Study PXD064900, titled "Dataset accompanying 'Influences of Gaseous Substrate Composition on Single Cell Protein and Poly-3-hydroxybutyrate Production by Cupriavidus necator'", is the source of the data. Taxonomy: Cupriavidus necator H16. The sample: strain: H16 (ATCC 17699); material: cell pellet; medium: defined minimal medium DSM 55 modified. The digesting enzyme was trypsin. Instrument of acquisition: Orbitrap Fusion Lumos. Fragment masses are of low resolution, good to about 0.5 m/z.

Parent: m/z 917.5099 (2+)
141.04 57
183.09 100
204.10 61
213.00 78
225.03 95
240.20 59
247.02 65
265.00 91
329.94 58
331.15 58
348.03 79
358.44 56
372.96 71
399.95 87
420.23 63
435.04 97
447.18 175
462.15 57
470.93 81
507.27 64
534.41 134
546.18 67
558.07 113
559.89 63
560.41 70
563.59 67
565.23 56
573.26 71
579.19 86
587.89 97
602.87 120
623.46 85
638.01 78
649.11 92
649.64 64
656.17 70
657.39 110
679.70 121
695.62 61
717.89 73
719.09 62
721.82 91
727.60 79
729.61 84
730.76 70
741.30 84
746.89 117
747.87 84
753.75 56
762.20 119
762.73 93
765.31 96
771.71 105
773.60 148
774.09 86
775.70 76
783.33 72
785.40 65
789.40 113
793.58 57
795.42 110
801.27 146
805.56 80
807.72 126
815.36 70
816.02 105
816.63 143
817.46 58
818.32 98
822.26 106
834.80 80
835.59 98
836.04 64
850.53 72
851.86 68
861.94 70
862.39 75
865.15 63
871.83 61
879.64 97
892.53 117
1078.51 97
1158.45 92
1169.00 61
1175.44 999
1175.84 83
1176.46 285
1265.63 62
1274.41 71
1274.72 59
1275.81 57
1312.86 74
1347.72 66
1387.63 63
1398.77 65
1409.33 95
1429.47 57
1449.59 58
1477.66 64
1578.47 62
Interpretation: LVAYLVPADGFDLTALR - firm, 99%
Chemical formula: C86H136N20O24 | Monoisotopic mass: 1833.0036 Da | Error: +0.9 ppm | Bond coverage: 8 of 16 | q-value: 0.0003 | Observed mass: 1833.005 Da
Assigned peaks: 213.00 b2, 447.18 b4, 560.41 b5, 573.26 y5, 638.01 y12++, 818.32 y7-NH3, 835.59 y7, 892.53 y8, 1078.51 y10, 1158.45 y11-NH3, 1175.44 y11, 1274.72 y12, 1275.81 y12 13C, 1387.63 y13